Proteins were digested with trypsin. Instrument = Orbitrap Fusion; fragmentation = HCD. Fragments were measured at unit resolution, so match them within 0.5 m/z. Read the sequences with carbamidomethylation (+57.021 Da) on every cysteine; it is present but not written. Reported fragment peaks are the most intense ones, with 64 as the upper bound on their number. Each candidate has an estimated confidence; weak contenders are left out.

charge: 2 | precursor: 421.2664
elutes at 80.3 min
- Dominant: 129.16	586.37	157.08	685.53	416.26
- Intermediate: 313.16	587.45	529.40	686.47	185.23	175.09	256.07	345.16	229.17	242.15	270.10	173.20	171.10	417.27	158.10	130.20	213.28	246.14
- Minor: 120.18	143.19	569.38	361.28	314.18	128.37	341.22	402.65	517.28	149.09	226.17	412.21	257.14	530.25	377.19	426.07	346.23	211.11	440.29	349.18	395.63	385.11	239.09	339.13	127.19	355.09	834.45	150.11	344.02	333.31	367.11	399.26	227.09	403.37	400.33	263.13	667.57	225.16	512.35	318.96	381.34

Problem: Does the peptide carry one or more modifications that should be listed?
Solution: Reportable modification: yes; carbamylation on the N-terminus.

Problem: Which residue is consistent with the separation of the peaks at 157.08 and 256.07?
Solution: It works out to 98.99, which fits valine (V) (residue mass 99.07).

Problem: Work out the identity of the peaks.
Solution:
| m/z | ion |
|---|---|
| 129.16 | a1 |
| 586.37 | y6 |
| 157.08 | b1 |
| 685.53 | y7 |
| 416.26 | y4 |
| 313.16 | b3 |
| 587.45 | y6 isotope |
| 529.40 | y5 |
| 686.47 | y7 isotope |
| 175.09 | y1 |
| 256.07 | b2 |
| 345.16 | y3 |
| 229.17 | y2-NH3 |
| 417.27 | y4 isotope |
| 246.14 | y2 |
| 569.38 | y6-NH3 |
| 412.21 | prec-H2O++ |
| 530.25 | y5 isotope |

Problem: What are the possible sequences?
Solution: [+43.0058]-IVGLAVAR 0.85

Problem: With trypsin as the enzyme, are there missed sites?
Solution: None present.

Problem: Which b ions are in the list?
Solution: b1, b2 and b3.

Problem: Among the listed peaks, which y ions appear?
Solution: y1, y2, y3, y4, y5, y6 and y7.

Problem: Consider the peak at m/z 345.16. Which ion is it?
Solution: That peak, m/z 345.16, is y3: the last 3 residues (VAR), charge 1+.